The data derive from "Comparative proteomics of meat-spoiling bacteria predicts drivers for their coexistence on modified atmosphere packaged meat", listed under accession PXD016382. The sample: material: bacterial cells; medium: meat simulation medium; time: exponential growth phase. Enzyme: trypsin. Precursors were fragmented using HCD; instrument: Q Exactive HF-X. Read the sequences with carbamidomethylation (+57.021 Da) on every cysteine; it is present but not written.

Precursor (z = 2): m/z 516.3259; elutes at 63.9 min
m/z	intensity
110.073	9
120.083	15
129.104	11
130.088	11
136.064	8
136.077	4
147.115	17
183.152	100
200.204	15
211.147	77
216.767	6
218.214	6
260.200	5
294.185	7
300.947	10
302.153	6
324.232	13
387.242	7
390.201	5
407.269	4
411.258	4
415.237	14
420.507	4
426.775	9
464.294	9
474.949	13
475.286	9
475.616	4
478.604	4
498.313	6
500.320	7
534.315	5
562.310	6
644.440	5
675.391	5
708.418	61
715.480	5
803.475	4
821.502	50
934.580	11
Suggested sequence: PILPFGLFK, almost certain
PTMs: none
Chemical formula: C54H82N10O10
Theoretical neutral mass: 1030.6215 Da
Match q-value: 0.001
Cleavage: one end was not made by the enzyme
Order taken from the database: P4-F5
What each peak is: y1 = 147.115, y2 = 294.185, y3 = 407.269, y4 = 464.294, y6 = 708.418, y7 = 821.502, y7^2 = 411.258, y8 = 934.580, b2 = 211.147, b3 = 324.232, y1-H2O = 129.104, y1-NH3 = 130.088, a2 = 183.152, PFG internal = 302.153, LPFG internal = 415.237, PFGLF internal = 562.310, imm. F = 120.083